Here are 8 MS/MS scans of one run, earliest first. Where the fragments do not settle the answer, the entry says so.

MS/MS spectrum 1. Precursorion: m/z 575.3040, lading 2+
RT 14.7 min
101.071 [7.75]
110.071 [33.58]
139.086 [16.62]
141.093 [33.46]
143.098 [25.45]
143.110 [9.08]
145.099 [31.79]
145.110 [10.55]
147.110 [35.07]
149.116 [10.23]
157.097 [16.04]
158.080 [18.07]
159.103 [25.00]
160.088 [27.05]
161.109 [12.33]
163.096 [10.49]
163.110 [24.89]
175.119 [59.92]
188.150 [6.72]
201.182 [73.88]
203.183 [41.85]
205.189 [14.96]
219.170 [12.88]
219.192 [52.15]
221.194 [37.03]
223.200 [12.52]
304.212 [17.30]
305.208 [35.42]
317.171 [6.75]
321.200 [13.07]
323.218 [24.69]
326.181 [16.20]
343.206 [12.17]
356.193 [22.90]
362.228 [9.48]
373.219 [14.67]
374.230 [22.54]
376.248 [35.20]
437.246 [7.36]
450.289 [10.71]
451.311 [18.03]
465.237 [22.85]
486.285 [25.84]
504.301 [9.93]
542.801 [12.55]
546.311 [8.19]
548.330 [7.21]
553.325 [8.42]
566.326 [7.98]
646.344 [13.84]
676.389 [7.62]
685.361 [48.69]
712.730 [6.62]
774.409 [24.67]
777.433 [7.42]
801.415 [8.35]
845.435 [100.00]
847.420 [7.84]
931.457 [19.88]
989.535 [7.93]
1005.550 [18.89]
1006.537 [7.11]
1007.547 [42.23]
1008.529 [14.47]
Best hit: [+304.2054]-C[+57.0215]PSSAPAR (doubtful)
Ions assigned: 175.119 (y1+); 685.361 (y7+); 465.237 (b1+); 326.181 (y3-NH3+); 343.206 (y3+); 437.246 (a1+)

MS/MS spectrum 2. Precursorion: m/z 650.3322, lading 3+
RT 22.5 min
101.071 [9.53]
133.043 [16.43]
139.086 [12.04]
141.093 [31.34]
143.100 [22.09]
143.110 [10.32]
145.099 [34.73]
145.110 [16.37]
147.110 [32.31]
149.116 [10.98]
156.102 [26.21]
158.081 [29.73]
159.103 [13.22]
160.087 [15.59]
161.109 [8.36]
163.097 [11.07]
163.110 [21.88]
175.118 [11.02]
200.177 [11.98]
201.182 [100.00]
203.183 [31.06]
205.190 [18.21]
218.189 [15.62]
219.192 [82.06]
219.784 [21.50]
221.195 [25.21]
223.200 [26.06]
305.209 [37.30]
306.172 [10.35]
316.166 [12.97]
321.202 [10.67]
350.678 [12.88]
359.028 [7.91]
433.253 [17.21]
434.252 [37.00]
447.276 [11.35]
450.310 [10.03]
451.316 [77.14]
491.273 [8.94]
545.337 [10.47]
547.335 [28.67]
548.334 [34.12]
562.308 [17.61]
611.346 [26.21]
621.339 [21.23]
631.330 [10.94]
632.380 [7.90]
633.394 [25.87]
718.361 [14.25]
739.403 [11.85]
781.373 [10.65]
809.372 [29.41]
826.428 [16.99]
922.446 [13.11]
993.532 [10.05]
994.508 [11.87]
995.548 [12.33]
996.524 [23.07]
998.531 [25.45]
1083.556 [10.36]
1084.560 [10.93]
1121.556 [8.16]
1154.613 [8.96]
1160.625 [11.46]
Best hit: [+304.2054]-EQSC[+57.0215]IAQSGAC[+57.0215]K[+304.2054] picked at isotope +2 (fairly confident)
Elemental formula: C65[13C]14H135N23[15N]2O27S2; Organism: Penaeus vannamei
Ions assigned: 451.316 (y1+); 305.209 (cleaved tag); 434.252 (b1+); 809.372 (b4+); 611.346 (y2+); 621.339 (a3+); 562.308 (b2+); 826.428 (y5+); 133.043 (immonium C(cam)); 922.446 (b5+); 739.403 (y4+); 631.330 (b3-H2O+); 781.373 (a4+); 306.172 (y2++); 101.071 (immonium Q); 1121.556 (b7+)

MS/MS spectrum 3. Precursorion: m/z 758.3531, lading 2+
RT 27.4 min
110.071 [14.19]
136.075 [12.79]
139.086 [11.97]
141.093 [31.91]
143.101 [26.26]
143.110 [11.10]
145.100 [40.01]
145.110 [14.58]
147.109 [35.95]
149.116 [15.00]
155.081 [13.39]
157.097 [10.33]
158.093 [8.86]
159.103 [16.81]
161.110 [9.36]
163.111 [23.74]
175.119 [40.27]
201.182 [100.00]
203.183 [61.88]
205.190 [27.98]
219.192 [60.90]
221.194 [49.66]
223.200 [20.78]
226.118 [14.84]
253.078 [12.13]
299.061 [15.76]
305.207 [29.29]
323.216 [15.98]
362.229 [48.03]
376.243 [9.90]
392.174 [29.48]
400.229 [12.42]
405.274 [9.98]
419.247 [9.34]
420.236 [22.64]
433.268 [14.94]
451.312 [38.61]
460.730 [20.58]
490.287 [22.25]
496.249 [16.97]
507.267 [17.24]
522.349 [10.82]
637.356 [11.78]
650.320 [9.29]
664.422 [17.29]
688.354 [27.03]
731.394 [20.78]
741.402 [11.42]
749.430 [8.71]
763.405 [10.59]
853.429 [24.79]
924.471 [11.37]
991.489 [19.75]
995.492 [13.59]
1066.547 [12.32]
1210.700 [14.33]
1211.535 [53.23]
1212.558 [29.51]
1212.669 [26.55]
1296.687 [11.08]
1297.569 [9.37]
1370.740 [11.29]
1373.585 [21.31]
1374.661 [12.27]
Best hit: [+304.2054]-GAGC[+57.0215]LMTEGC[+57.0215]R (fairly confident)
Elemental formula: C52[13C]7H102N19[15N]O20S3; Mass error: -2.0 ppm; Specificity: one end was not made by the enzyme
Ions assigned: 362.229 (b1+); 175.119 (y1+); 392.174 (y3+); 490.287 (b3+); 433.268 (b2+); 995.492 (b7+); 763.405 (b5+); 405.274 (a2+); 650.320 (b4+); 158.093 (y1-NH3+)

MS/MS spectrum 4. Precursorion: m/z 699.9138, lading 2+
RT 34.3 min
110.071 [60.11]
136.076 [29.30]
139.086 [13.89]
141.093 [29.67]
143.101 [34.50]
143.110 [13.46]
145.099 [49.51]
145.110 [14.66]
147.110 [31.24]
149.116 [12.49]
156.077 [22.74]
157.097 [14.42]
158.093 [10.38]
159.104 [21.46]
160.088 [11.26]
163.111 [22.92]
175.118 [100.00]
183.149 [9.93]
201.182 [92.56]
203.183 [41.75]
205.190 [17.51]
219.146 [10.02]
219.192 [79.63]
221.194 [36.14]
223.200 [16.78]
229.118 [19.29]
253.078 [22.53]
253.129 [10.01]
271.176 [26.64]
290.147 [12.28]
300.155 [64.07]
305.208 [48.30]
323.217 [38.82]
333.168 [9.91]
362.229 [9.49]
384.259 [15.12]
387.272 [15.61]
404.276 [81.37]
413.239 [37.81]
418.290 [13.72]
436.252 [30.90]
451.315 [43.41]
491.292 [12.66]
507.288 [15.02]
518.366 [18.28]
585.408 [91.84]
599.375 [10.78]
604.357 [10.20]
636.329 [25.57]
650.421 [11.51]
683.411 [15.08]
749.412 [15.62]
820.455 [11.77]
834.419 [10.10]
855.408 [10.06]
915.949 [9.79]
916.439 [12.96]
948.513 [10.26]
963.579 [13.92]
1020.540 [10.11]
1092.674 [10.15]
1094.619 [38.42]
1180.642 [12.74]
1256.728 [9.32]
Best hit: [+304.2054]-MAELAQK[+304.2054] (tentative)
Ions assigned: 451.315 (y1+); 436.252 (b1+); 636.329 (b3+); 749.412 (b4+); 507.288 (b2+); 963.579 (y6+); 820.455 (b5+); 650.421 (y3+); 948.513 (b6+)

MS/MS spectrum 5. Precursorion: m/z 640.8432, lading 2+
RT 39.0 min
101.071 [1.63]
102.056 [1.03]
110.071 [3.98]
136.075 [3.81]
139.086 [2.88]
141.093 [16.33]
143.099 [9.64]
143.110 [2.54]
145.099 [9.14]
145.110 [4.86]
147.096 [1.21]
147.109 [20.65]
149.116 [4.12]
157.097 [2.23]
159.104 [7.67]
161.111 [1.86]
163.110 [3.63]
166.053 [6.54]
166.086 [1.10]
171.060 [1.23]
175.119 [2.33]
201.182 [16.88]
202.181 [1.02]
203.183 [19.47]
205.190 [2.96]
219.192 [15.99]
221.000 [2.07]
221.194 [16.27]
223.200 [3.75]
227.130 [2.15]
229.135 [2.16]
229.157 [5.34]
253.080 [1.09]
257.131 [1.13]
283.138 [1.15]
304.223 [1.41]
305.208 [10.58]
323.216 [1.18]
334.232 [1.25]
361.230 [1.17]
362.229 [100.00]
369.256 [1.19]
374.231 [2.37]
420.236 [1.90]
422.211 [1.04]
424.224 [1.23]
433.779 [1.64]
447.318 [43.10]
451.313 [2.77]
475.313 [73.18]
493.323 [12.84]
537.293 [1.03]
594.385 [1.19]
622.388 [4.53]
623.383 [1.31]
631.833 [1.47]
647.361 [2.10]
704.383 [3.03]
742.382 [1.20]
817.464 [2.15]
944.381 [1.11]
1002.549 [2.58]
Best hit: [+304.2054]-DGGIGIQGIM[+15.9949] (leaning)
Ions assigned: 305.208 (cleaved tag); 166.053 (y1+); 704.383 (b5+); 1002.549 (b8+); 817.464 (b6+); 647.361 (b4+); 420.236 (b1+); 101.071 (immonium Q); 631.833 (precursor-H2O++)

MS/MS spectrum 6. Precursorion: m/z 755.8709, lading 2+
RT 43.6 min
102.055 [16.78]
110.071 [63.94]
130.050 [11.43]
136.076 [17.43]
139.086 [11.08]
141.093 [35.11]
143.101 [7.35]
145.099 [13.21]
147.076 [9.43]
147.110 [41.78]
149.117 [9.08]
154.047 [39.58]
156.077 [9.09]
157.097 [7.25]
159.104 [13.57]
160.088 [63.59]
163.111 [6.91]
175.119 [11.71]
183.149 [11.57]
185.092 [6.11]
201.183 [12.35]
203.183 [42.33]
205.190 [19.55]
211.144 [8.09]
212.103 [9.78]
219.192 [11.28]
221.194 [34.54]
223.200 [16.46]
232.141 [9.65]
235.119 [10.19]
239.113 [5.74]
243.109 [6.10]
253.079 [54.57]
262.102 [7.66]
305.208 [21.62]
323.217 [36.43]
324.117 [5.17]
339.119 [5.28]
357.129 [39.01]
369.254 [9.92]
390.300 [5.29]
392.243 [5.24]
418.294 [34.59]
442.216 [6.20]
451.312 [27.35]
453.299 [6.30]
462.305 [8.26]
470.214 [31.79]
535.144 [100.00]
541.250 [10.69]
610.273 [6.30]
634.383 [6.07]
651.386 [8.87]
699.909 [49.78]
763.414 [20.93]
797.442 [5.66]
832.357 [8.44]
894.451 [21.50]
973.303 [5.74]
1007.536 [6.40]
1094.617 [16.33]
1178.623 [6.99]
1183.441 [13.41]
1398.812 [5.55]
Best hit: [+304.2054]-SLEEMINQDQ (fairly confident)
Elemental formula: C55[13C]7H103N16[15N]O24S; Mass error: -1.0 ppm; Organism: Penaeus vannamei; Specificity: one end was not made by the enzyme
Ions assigned: 894.451 (b5+); 763.414 (b4+); 102.055 (immonium E); 130.050 (y1-NH3+); 147.076 (y1+); 262.102 (y2+); 1007.536 (b6+); 392.243 (b1+)

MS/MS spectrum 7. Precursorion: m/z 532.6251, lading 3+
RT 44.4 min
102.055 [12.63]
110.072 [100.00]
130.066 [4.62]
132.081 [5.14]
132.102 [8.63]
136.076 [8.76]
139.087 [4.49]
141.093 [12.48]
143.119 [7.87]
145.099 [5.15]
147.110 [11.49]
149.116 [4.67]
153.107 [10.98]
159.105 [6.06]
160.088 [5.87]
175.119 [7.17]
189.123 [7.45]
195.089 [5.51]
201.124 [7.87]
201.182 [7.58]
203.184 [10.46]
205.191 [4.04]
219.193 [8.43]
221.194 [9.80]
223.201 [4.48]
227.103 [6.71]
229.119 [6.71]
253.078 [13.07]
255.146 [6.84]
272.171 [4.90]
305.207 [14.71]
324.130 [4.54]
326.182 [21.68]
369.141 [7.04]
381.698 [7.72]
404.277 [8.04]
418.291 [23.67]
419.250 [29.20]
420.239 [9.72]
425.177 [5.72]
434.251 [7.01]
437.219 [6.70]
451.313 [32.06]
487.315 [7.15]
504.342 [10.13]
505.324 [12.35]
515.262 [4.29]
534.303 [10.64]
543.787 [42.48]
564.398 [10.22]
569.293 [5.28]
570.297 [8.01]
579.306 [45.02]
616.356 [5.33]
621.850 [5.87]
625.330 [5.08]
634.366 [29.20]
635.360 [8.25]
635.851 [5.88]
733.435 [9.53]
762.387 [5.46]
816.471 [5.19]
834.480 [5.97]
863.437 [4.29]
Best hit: [+304.2054]-ISEVTHDAIHGL (confident)
Elemental formula: C63[13C]7H114N19[15N]O22; Mass error: -5.4 ppm; Organism: Penaeus vannamei; Specificity: one end was not made by the enzyme
Ions assigned: 110.072 (immonium H); 579.306 (b8++); 543.787 (b7++); 634.366 (b3+); 418.291 (b1+); 326.182 (y3+); 102.055 (immonium E); 505.324 (b2+); 733.435 (b4+); 132.102 (y1+); 570.297 (b8-H2O++); 201.124 (internal-VT); 381.698 (y7++); 189.123 (y2+); 487.315 (b2-H2O+); 229.119 (internal-EV); 834.480 (b5+); 635.851 (b9++); 425.177 (internal-THDA); 195.089 (internal-HG); 762.387 (y7+); 616.356 (b3-H2O+); 816.471 (b5-H2O+); 625.330 (y6+); 324.130 (internal-HDA); 863.437 (y8+)

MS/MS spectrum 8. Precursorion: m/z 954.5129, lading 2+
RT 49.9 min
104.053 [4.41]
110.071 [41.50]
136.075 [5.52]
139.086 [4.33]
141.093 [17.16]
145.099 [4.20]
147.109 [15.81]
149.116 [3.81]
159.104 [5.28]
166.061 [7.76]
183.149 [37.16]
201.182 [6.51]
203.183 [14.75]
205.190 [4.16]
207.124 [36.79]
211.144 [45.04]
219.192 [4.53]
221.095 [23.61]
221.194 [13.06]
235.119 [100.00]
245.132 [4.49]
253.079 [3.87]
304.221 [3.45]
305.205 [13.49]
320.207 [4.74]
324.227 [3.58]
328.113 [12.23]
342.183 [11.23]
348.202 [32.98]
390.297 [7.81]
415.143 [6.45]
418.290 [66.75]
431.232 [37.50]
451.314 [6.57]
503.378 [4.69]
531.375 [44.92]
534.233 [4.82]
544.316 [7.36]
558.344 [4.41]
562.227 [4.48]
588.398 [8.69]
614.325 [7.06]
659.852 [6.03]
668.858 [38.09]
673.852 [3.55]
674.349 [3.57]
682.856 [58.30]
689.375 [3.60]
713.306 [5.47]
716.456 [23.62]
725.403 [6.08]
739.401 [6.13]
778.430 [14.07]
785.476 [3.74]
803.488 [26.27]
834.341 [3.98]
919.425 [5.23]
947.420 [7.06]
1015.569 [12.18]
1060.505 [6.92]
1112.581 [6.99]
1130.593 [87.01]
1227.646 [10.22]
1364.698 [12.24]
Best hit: [+304.2054]-LIGQSPDDPHIPIMA (confident)
Elemental formula: C78[13C]7H138N21[15N]O25S; Mass error: -0.9 ppm; Organism: Penaeus vannamei; Specificity: one end was not made by the enzyme
Ions assigned: 235.119 (internal-PH); 1130.593 (b8+); 418.290 (b1+); 682.856 (b10++); 211.144 (internal-IP); 531.375 (b2+); 110.071 (immonium H); 431.232 (y4+); 183.149 (internal-IP-CO); 207.124 (internal-PH-CO); 348.202 (internal-PHI); 803.488 (b5+); 716.456 (b4+); 221.095 (y2+); 778.430 (y7+); 1364.698 (b10+); 328.113 (internal-PDD); 1015.569 (b7+); 342.183 (internal-PIM); 1227.646 (b9+); 588.398 (b3+); 390.297 (a1+); 544.316 (y5+); 1112.581 (b8-H2O+); 415.143 (internal-SPDD); 739.401 (b11++); 503.378 (a2+); 245.132 (internal-IM); 104.053 (immonium M); 785.476 (b5-H2O+); 689.375 (internal-PHIPIM); 324.227 (internal-IPI); 674.349 (b10-NH3++); 673.852 (b10-H2O++)

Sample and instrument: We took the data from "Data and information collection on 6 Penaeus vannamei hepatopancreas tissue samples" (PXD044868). The sample was prepared from Penaeus vannamei. Sample conditions: material: hepatopancreas; treatment: white spot syndrome virus infection; time: 12 h post infection. The protease used was trypsin. For these measurements the instrument was Q Exactive HF.